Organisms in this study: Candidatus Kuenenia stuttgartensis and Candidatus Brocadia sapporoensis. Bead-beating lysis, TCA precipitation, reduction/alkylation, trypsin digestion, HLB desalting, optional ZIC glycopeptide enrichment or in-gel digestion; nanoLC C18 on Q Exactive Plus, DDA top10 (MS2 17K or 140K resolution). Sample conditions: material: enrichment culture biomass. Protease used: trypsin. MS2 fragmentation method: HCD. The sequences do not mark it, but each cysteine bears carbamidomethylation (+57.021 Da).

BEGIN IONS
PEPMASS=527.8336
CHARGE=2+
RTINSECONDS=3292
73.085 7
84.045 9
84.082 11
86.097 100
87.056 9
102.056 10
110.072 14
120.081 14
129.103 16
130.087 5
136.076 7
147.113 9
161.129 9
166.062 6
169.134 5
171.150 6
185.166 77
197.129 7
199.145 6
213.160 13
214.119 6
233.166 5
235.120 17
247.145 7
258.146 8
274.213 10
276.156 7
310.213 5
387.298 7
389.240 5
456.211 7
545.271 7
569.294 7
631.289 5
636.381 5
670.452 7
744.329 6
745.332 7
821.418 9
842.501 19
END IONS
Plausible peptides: not identified